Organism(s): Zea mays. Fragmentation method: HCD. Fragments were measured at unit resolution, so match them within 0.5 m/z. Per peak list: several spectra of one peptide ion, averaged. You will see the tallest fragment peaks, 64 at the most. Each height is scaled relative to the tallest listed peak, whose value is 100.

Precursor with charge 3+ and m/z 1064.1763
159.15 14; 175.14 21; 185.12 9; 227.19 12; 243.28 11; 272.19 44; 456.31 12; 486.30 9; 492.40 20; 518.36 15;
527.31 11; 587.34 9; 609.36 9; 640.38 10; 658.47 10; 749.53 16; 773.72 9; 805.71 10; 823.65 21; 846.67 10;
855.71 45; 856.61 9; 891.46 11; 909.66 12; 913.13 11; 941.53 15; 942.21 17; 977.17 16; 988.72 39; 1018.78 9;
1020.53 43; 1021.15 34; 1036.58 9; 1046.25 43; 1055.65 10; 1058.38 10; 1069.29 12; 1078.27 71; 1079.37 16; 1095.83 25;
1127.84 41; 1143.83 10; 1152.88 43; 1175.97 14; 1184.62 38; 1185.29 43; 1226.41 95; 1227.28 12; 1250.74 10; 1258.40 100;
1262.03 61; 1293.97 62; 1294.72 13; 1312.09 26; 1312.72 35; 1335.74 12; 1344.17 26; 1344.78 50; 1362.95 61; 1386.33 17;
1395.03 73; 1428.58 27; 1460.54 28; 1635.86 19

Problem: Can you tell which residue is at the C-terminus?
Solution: Arginine (R)

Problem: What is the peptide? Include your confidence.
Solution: SALMTTAFNVDSAGDVIRDM[Oxidation]STGGASTPFVR [99%]

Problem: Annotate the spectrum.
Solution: y24 2+ at 1258.40; y12 at 1226.41; y27 2+ at 1395.03; y21 2+ at 1078.27; y25 2+ at 1293.97; y16 2+ at 855.71; b3 at 272.19; y20 2+ at 1020.53; y22 2+ at 1127.84; y23 2+ at 1184.62; y28 2+ at 1460.54; y26 2+ at 1344.17; y1 at 175.14; y14 2+ at 749.53; y19 2+ at 977.17; y18 2+ at 941.53; y4 at 518.36; b2 at 159.15; y12 13C at 1227.28; y9 at 891.46; y17 2+ at 913.13; b7-H2O at 658.47; p-H2O 3+ at 1058.38; b10 at 1036.58; y17 3+ at 609.36; b6-H2O at 587.34; b5-H2O at 486.30

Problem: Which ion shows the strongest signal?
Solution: m/z 1258.40 is y24 2+: the last 24 residues (FNVDSAGDVIRDMSTGGASTPFVR), charge 2+.